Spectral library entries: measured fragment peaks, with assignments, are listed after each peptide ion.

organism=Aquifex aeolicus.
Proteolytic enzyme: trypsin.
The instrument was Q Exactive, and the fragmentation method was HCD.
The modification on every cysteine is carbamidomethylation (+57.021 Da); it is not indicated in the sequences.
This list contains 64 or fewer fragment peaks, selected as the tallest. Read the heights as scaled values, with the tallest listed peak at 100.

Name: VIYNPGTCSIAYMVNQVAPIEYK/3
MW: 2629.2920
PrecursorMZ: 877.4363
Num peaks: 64
169.097 6 int AP
183.149 11 int PI-CO
185.165 34 a2
199.180 7
203.121 7
211.144 9 int PI
213.160 35 b2
214.118 9 int VN
227.175 6
243.109 20 int NQ
249.159 6
250.119 7 int YN-CO
278.113 14 int YN
295.111 6 int YM
310.176 33 y2
325.151 6
340.187 23 int PIE
342.177 14 int VNQ
376.224 12 b3
411.226 11 int APIE
413.215 6 int NQVA
416.160 7 int PGTC
421.207 17 y3-H2O
439.219 20 y3
490.264 18 b4
503.252 7 int PIEY
539.271 8
544.264 9
553.275 7
588.790 14
598.262 11
649.355 100 y5
687.313 16
720.392 94 y6
722.409 8
819.462 47 y7
850.374 14
930.502 10 y8-NH3
947.539 12
964.413 9
974.436 9 b9-H2O
981.441 12
992.440 10
1044.531 9 y9-NH3
1056.504 6
1061.562 56 y9
1063.013 7
1063.536 16
1073.531 6
1080.490 7
1087.527 7 b10-H2O
1105.541 11 b10
1121.530 6
1143.604 7 y10-NH3
1159.547 11 b11-NH3
1160.629 25 y10
1176.570 35 b11
1291.670 11 y11
1322.602 12 b12-NH3
1339.638 15 b12
1454.752 8
1455.719 6
1525.780 7 y13
1526.772 8 y13 iso1
Reliability: secure, 99%

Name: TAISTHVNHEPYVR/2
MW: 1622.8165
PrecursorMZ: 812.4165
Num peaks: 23
173.092 48 b2
175.119 43 y1
257.430 24
347.160 24
419.839 23
534.304 81 y4
575.793 45 y9²⁺
576.292 46 y9²⁺ iso1
611.323 35 b6
669.830 56 y11²⁺
710.374 34 b7
726.374 29 y12²⁺
747.410 25
790.396 28
803.402 28 precursor-H2O²⁺
803.902 49 precursor-NH3²⁺
914.447 100 y7
1013.523 78 y8
1078.560 36
1090.533 35 b10
1150.568 41 y9
1251.629 34 y10
1338.654 57 y11
Reliability: secure, 99%

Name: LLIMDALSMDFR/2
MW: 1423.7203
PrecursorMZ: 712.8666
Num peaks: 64
159.091 16
166.086 26
169.133 28
171.112 12
175.118 21 y1
183.112 13
185.164 24
187.107 14
197.128 15
199.180 91 a2
200.139 13
201.123 19
211.107 17
213.159 20
215.138 21
217.135 17
221.189 16
227.103 11
227.174 100 b2
228.134 19
229.118 14
229.155 47
233.165 54
235.106 11
243.134 19
245.131 13
261.122 23
261.158 24
300.153 11 int DAL
320.122 18
322.185 61 y2
325.149 57
340.259 18 b3
350.196 13
368.207 17
371.229 12
374.207 42
391.197 12
392.161 11
396.225 21
424.217 20
445.281 13
473.275 31
502.321 14
572.343 13
574.298 22
589.347 21
634.284 16
655.282 39 y5
669.347 12
685.312 12
768.369 25 y6
802.451 13
839.403 50 y7
886.476 17
893.483 55
954.433 69 y8
1085.469 87 y9
1087.482 14
1164.598 35
1198.540 44 y10
1199.526 36
1200.557 13
1311.645 11 y11
Reliability: secure, 99%

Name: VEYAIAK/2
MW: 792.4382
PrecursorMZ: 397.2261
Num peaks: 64
156.077 18
157.061 13
157.133 8 int AI-CO
164.070 11
166.061 9
169.097 10
175.071 8
175.119 15
183.113 20
183.149 6
185.129 8 int AI
185.164 17
191.117 8
200.139 39 y2-H2O
201.123 95 a2
211.142 9
213.159 8
218.150 58 y2
228.134 8
229.118 38 b2
235.107 9 int YA
235.120 9
244.166 20
249.098 12
249.159 11
251.150 6
260.197 10
265.118 6 int EY-CO
266.123 12
267.107 7
272.173 7
282.181 13
293.112 10 int EY
303.204 6
310.176 15
327.168 7
331.233 23 y3
343.660 25
346.139 11 int EYA-H2O
348.190 14 int YAI
361.217 10
364.149 21 int EYA
366.207 14
388.222 11 precursor-H2O²⁺
392.188 24
402.272 28 y4
427.701 6
431.230 7
445.673 9
455.260 24
466.266 16
474.303 12
494.198 9
515.286 11
546.288 7
565.335 100 y5
568.344 12
579.284 11
676.363 16 y6-H2O
680.350 6
681.342 16
686.309 6
694.378 59 y6
753.281 14
Reliability: secure, 99%